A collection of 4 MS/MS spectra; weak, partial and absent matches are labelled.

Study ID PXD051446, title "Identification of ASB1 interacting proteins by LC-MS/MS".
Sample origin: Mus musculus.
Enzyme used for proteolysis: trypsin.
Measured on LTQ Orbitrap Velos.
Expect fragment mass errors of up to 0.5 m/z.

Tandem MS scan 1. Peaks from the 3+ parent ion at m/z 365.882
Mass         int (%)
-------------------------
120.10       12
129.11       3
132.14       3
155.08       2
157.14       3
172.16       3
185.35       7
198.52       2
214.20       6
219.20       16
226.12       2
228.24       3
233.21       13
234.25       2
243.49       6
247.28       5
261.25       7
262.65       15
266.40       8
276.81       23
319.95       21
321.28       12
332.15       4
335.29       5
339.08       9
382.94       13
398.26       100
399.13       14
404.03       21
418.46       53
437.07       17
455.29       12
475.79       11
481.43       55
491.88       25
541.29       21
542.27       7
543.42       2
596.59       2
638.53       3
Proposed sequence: IFAPNHVVAK (confidence 0.55)
Fragment annotation: 120.10 (imm. F); 129.11 (y1-H2O); 233.21 (a2); 261.25 (b2); 332.15 (b3); 382.94 (y7²⁺); 398.26 (y4-H2O); 399.13 (y4-H2O isotope); 418.46 (y8²⁺); 491.88 (y9²⁺)

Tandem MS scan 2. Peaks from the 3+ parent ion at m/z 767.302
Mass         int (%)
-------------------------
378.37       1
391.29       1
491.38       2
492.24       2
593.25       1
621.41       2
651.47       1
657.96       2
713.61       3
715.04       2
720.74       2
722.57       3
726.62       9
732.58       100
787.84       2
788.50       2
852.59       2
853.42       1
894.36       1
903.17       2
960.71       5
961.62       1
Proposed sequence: no peptide assigned

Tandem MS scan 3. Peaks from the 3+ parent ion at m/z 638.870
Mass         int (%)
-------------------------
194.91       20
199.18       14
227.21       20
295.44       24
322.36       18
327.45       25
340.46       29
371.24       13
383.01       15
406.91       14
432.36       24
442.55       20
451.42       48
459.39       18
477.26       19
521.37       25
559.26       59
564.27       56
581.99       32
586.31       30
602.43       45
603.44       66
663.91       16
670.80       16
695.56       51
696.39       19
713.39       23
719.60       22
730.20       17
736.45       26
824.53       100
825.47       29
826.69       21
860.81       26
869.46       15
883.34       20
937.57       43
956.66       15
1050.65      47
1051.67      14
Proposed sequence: no reliable match

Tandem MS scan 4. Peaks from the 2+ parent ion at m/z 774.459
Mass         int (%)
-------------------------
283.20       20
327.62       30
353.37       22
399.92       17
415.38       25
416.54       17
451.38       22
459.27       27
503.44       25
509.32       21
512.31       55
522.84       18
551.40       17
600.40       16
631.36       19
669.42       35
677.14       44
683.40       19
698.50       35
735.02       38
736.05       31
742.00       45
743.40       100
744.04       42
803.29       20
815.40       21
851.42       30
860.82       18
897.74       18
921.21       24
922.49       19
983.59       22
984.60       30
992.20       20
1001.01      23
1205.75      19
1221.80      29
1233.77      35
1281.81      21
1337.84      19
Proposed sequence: not identified